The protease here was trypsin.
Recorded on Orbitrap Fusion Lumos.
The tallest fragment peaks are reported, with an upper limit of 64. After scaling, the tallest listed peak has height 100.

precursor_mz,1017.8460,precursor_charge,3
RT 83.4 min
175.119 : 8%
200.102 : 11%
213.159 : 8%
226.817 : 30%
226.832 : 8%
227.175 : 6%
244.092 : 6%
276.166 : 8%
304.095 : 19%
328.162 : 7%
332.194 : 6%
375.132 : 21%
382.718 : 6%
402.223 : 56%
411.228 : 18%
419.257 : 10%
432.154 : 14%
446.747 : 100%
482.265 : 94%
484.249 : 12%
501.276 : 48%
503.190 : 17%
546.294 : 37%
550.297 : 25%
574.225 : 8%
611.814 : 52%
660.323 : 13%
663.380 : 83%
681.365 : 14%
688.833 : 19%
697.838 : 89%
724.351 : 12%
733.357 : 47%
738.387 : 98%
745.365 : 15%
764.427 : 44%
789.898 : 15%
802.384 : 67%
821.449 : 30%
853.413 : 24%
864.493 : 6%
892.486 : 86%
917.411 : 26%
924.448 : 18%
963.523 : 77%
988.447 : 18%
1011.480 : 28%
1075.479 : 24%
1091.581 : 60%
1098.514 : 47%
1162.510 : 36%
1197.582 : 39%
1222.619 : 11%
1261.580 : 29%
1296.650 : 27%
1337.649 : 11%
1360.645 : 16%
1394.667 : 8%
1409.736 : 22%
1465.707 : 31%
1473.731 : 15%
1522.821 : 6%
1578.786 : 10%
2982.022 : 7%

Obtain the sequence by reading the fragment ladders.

Since the precursor at m/z 1017.8460 has charge 3+, its neutral mass is 3050.516 Da.

y series (read from the C-terminus; start 19.018, water plus a proton):
y1 175.119: +156.101 = R
y2 276.166: +101.047 = T
y4 501.276: +225.110 = possibly P + Q (order not shown)
y6 745.365: +244.089 = possibly D + E, or M(+15.99) + P (order not shown)
y7 802.384: +57.019 = G
y8 917.411: +115.027 = D
y9 988.447: +71.036 = A
y10 1075.479: +87.032 = S
y11 1162.510: +87.031 = S
y12 1261.580: +99.070 = V
y13 1360.645: +99.065 = V
y14 1473.731: +113.086 = L/I
Last y ion to whole peptide (MH+): 1577.79 = a gap (residues unknown)

b ladder from the N-terminus, baseline proton = 1.007:
b1 419.257: +418.250 = N with the terminal +304.21
b2 550.297: +131.040 = M
b3 663.380: +113.083 = L/I
b4 764.427: +101.047 = T
b5 821.449: +57.022 = G
b6 892.486: +71.037 = A
b7 963.523: +71.037 = A
b8 1091.581: +128.058 = Q
b9 1222.619: +131.038 = M
b10 1337.649: +115.030 = D
b11 1394.667: +57.018 = G
b12 1465.707: +71.040 = A
b13 1578.786: +113.079 = L/I

What the steps support is [TMTpro]-NMLTGAAQMDGALLVVSSADG<gap 244.089><gap 225.110>TR; they leave the rest open. Leu and Ile weigh the same, so both are written L.

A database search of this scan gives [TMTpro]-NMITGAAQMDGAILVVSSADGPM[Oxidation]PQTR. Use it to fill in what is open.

The gap of 244.089 is PM[Oxidation], calculated 244.088.
The gap of 225.110 is PQ, calculated 225.111.
Its calculated mass is 3050.516 Da, and the precursor gives 3050.516.

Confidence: 99%
Ion assignments: y1 at 175.119; int(AQ) at 200.102; int(LV) at 213.159; int(IL) at 227.175; int(DGA) at 244.092; y2 at 276.166; int(MDG) at 304.095; int(GAAQ) at 328.162; int(QMD) at 375.132; b1 at 419.257; int(QMDG) at 432.154; y4-NH3 at 484.249; y4 at 501.276; b2 at 550.297; b3 at 663.380; y6-CH4SO at 681.365; y7-CH4SO at 738.387; y6 at 745.365; b4 at 764.427; y7 at 802.384; b5 at 821.449; y8-CH4SO at 853.413; a6 at 864.493; b6 at 892.486; y8 at 917.411; y9-CH4SO at 924.448; b7 at 963.523; y9 at 988.447; y10-CH4SO at 1011.480; y10 at 1075.479; b8 at 1091.581; y11-CH4SO at 1098.514; y11 at 1162.510; y12-CH4SO at 1197.582; b9 at 1222.619; y12 at 1261.580; y13-CH4SO at 1296.650; b10 at 1337.649; y13 at 1360.645; b11 at 1394.667; y14-CH4SO at 1409.736; b12 at 1465.707; y14 at 1473.731; y15-CH4SO at 1522.821; b13 at 1578.786